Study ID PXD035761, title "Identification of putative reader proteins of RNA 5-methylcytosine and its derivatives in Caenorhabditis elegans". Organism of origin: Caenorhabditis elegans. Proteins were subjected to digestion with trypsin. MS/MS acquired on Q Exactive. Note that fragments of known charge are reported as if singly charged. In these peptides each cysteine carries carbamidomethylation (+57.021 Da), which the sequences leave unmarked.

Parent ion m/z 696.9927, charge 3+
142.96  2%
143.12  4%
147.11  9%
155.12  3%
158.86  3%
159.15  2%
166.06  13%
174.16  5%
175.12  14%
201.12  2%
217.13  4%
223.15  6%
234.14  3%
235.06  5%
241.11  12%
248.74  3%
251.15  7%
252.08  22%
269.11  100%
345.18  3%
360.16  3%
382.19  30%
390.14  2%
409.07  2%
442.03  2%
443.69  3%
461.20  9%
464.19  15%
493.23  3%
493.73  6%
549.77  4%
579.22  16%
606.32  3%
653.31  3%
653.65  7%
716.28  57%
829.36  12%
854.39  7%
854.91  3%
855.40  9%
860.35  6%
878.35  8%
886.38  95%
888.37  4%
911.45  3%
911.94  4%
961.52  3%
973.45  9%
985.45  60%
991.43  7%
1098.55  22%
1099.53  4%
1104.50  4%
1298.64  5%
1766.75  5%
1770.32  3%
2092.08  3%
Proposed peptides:
1. MHLMDYSLLVGIHDCER (prob. 99%)
Mods: only the fixed ones
Chemical formula: C89H141N25O27S3
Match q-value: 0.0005
Protein: 1-phosphatidylinositol-5-phosphate 4-kinase (ppk-2, Q9BL73)
Observed mass: 2087.956 Da
Explained peaks:
142.96  2% ?
143.12  4% ?
147.11  9% ?
155.12  3% ?
158.86  3% ?
159.15  2% ?
166.06  13% ?
174.16  5% ?
175.12  14% y1
201.12  2% SL internal
217.13  4% ?
223.15  6% HL-CO internal
234.14  3% ?
235.06  5% ?
241.11  12% a2
248.74  3% ?
251.15  7% HL internal
252.08  22% ?
269.11  100% b2
345.18  3% ?
360.16  3% LMD internal
382.19  30% b3
390.14  2% ?
409.07  2% ?
442.03  2% ?
443.69  3% y7^2+
461.20  9% ?
464.19  15% y3
493.23  3% y8^2+
493.73  6% ?
549.77  4% y9^2+
579.22  16% y4
606.32  3% y10^2+
653.31  3% y16^3+
653.65  7% ?
716.28  57% y5
829.36  12% y6
854.39  7% y14^2+
854.91  3% ?
855.40  9% ?
860.35  6% b7-H2O
878.35  8% b7
886.38  95% y7
888.37  4% ?
911.45  3% ?
911.94  4% ?
961.52  3% ?
973.45  9% ?
985.45  60% y8
991.43  7% b8
1098.55  22% y9
1099.53  4% ?
1104.50  4% ?
1298.64  5% y11
1766.75  5% ?
1770.32  3% ?
2092.08  3% ?